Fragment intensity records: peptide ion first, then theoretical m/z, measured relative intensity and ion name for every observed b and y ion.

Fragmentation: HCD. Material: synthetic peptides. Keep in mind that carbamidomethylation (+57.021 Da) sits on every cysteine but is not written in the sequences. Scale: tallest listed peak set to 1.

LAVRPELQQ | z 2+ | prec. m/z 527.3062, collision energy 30
147.076 0.720 y1
185.128 0.300 b2
275.135 0.080 y2
333.700 0.030 b6^2
390.242 0.070 b7^2
440.298 0.230 b4
454.272 0.180 b8^2
537.351 0.030 b5
614.314 0.080 y5
666.393 0.480 b6
770.416 0.110 y6
779.477 0.780 b7
869.484 0.230 y7
907.536 1.000 b8
940.521 0.100 y8

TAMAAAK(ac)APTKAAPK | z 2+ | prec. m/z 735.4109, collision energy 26
173.092 0.080 b2
244.166 1.000 y2
304.133 0.230 b3
315.203 0.150 y3
375.170 0.240 b4
446.207 0.100 b5
512.811 0.060 y10^2
517.244 0.200 b6
548.330 0.170 y11^2
583.848 0.460 y12^2
649.368 0.650 y13^2
687.349 0.200 b7
712.435 0.690 y7
758.387 0.200 b8
783.472 0.790 y8
953.578 0.520 y9
1024.615 0.650 y10
1095.652 0.600 y11
1155.619 0.080 b12
1166.689 0.240 y12
1226.656 0.780 b13

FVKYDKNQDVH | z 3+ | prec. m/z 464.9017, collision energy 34
156.077 1.000 y1
247.144 0.110 b2
255.145 0.380 y2
370.172 0.070 y3
370.688 0.040 y6^2
428.201 0.030 y7^2
498.231 0.040 y4
509.733 0.080 y8^2
538.302 0.010 b4
569.780 0.020 b9^2
573.781 0.130 y9^2
612.274 0.070 y5
623.315 0.020 y10^2
653.329 0.010 b5
740.369 0.040 y6
855.396 0.050 y7
1018.459 0.060 y8

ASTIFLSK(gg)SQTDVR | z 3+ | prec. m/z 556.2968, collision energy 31
159.076 0.140 b2
175.119 0.260 y1
260.124 0.080 b3
274.187 0.320 y2
373.208 0.050 b4
389.214 0.120 y3
474.249 0.210 y7^2
490.262 0.470 y4
517.765 0.660 y8^2
574.307 0.470 y9^2
618.321 0.270 y5
639.838 0.080 b11^2
647.841 0.740 y10^2
704.383 0.200 y11^2
705.353 1.000 y6
720.393 0.030 b7
798.423 0.040 y13^2
947.490 0.170 y7
1034.522 0.470 y8
1147.607 0.130 y9
1294.675 0.060 y10

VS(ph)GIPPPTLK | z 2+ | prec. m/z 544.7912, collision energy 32
147.113 0.050 y1
260.197 0.020 y2
267.074 0.020 b2
324.096 0.020 b3
326.705 0.160 y6^2
437.180 0.020 b4
458.297 0.050 y4
555.350 0.200 y5
652.403 1.000 y6
765.487 0.010 y7
822.508 0.010 y8
989.507 0.010 y9

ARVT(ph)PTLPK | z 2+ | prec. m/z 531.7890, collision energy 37
147.113 0.180 y1
228.146 0.050 b2
244.166 1.000 y2
357.250 0.040 y3
508.228 0.090 b4
555.350 0.080 y5
706.328 0.020 b6
819.412 0.030 b7

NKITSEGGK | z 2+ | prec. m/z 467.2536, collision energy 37
147.113 0.320 y1
204.134 0.230 y2
243.145 0.320 b2
261.156 0.680 y3
356.229 0.180 b3
390.198 0.190 y4
410.232 0.080 y8^2
477.230 0.390 y5
578.278 1.000 y6
691.362 0.820 y7
819.457 0.050 y8

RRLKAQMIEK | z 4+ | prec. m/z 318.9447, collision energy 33
147.113 0.622 y1
157.108 0.207 b2^2
213.650 0.110 b3^2
251.833 0.037 b6^3
276.155 0.500 y2
277.698 0.354 b4^2
313.210 0.305 b2
333.208 0.256 b8^3
377.246 1.000 b6^2
389.239 0.244 y3
426.294 0.159 b3
442.766 0.366 b7^2
499.308 0.037 b8^2
520.280 0.049 y4
625.426 0.049 b5

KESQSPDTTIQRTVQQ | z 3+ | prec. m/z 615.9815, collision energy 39
147.076 1.000 y1
173.092 0.010 b3^2
258.145 0.124 b2
275.135 0.113 y2
345.177 0.134 b3
437.201 0.041 b8^2
473.235 0.103 b4
560.267 0.237 b5
631.352 0.237 y5
643.839 0.021 y11^2
657.320 0.021 b6
686.347 0.072 b12^2
687.355 0.175 y12^2
736.871 0.041 b13^2
751.384 0.093 y13^2
759.411 0.660 y6
772.347 0.206 b7
786.405 0.031 b14^2
872.495 0.227 y7
973.543 0.082 y8
974.443 0.072 b9
1286.670 0.021 y11